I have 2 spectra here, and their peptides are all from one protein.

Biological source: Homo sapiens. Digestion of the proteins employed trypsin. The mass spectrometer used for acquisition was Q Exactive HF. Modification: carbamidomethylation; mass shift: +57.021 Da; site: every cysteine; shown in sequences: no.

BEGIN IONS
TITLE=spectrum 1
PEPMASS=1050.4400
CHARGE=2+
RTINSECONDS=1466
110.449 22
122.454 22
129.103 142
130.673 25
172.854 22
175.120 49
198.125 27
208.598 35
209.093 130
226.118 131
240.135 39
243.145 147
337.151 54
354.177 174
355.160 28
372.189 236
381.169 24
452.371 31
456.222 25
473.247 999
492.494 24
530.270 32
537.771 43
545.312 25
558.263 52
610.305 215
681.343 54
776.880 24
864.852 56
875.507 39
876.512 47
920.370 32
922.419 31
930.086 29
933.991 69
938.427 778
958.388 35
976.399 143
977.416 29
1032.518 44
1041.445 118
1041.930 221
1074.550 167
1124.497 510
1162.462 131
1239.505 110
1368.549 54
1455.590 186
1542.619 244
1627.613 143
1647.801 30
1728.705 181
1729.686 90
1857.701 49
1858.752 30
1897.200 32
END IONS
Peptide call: NKEWSSEDGEPCAHPNSR [0.90]
Matched peaks:
473.25 → y4
938.43 → y8
1124.50 → y10
1542.62 → y14
372.19 → b3
1041.93 → precursor-NH3 2+
610.31 → y5
1455.59 → y13
1728.71 → y15
354.18 → b3-H2O
243.15 → b2
976.40 → b8
1162.46 → b10
226.12 → b2-NH3
1041.45 → precursor-H2O 2+
1239.51 → y11
864.85 → y15 2+
1368.55 → y12
681.34 → y6
558.26 → b4
175.12 → y1
958.39 → b8-H2O
530.27 → a4
920.37 → y16-H2O 2+
355.16 → b3-NH3
456.22 → y4-NH3

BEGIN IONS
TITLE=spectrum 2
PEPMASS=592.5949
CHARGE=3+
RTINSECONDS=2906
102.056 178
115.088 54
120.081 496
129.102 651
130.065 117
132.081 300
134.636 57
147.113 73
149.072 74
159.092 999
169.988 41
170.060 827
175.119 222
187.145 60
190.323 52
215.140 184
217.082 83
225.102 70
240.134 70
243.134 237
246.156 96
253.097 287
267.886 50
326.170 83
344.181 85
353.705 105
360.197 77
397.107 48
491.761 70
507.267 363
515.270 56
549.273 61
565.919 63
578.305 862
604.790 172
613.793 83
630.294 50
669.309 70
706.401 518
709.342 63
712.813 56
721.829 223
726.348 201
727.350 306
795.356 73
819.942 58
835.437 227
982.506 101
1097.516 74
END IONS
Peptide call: WM(+15.99)SEEDFEKAFNAR [0.99]
Matched peaks:
159.09 → immonium W
578.31 → y5
706.40 → y6
120.08 → immonium F
507.27 → y4
835.44 → y7
721.83 → y12 2+
175.12 → y1
102.06 → immonium E
604.79 → y10-H2O 2+
353.71 → y6 2+
982.51 → y8
246.16 → y2
613.79 → y10 2+
217.08 → SE internal
360.20 → y3
1097.52 → y9
795.36 → y13 2+
669.31 → y11-H2O 2+
491.76 → y8 2+
549.27 → y9 2+
712.81 → y12-H2O 2+

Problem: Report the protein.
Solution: Phosphoenolpyruvate carboxykinase, cytosolic [GTP] (PCK1, P35558).

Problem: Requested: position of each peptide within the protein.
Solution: WMSEEDFEKAFNAR (116-129), NKEWSSEDGEPCAHPNSR (388-405).

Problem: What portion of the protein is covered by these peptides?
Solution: 5% (32 of 622 residues).